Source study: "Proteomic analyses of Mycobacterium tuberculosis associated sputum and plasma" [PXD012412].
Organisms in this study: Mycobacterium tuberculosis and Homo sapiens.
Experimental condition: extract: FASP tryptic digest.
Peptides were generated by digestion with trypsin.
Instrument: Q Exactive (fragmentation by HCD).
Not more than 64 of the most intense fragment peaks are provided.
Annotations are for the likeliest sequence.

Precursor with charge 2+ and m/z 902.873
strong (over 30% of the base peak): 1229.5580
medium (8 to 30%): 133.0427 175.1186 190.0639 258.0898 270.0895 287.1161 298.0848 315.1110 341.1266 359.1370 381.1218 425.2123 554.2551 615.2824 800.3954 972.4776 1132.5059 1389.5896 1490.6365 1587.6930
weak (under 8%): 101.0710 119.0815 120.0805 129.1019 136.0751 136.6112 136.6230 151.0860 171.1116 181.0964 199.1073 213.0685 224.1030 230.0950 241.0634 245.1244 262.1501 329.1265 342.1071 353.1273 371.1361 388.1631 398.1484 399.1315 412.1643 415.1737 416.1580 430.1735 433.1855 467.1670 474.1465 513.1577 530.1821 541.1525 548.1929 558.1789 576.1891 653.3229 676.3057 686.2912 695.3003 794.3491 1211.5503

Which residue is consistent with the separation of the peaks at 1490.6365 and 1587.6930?
They sit 97.0565 apart, and that matches proline (P) (residue mass 97.0528).

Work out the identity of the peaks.
175.12: y1 +R
262.15: y2 +S
425.21: y3 +Y
554.26: y4 +E
653.32: y5 +V
800.40: y6 +F
972.48: y8 +AT
1132.51: y9 +C(+57.02)
1229.56: y10 +P
615.28: y10++
1389.59: y11 +C(+57.02)
695.30: y11++
1490.64: y12 +T
1587.69: y13 +P
794.35: y13++
315.11: b2 +(+57.02)-C(+57.02)P
416.16: b3 +T
576.19: b4 +C(+57.02)
245.12: y2-NH3
1211.55: y10-H2O
686.29: y11-H2O++
398.15: b3-H2O
558.18: b4-H2O
190.06: a1
287.12: a2
388.16: a3
548.19: a4
171.11: int. PT-CO
181.10: int. PT-H2O
199.11: int. PT
230.10: int. C(+57.02)P-CO
258.09: int. C(+57.02)P
329.13: int. PC(+57.02)A
341.13: int. PTC(+57.02)-H2O
359.14: int. PTC(+57.02)
430.17: int. PC(+57.02)AT
676.31: int. PC(+57.02)ATFV
120.08: imm(F)
133.04: imm(C(cam))
136.08: imm(Y)

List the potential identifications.
(+57.02)-C(+57.02)PTC(+57.02)PC(+57.02)ATFVEYSR (90%)

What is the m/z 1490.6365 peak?
The m/z 1490.6365 peak is y12, meaning the last 12 residues (TCPCATFVEYSR), charge 1+.

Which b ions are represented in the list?
b2, b3 and b4.

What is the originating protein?
Mucin-5B (MUC5B, Q9HC84, Homo sapiens), residues 294 to 307.